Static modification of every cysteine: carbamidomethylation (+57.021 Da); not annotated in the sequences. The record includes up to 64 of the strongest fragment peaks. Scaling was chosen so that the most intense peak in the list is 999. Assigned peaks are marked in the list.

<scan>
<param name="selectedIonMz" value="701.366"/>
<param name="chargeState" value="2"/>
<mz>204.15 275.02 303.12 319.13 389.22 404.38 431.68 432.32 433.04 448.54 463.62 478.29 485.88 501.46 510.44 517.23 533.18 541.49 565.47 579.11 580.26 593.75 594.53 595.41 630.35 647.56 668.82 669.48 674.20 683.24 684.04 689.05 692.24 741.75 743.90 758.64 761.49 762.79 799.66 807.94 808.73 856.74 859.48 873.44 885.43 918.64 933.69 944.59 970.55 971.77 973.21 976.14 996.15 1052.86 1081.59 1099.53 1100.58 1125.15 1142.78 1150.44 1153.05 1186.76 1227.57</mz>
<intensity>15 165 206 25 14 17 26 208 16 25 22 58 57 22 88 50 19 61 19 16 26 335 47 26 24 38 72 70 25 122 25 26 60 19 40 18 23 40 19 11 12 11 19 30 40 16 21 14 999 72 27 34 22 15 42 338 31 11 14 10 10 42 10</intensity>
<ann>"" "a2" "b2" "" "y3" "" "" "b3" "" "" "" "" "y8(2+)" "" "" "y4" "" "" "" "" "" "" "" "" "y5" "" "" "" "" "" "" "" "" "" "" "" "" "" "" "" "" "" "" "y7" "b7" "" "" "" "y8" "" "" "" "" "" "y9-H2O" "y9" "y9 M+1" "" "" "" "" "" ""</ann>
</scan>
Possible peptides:
- (+26)-LYEPDQLQELK	80%

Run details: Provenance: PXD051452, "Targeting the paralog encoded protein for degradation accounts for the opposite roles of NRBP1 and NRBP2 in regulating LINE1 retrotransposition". The sample derives from Homo sapiens. Sample details: strain: MCF-7; material: cells; extract: immunoprecipitate, in-gel trypsin digest. The peptides come from proteins digested with trypsin. MS2 resolution: low (0.5 m/z tolerance).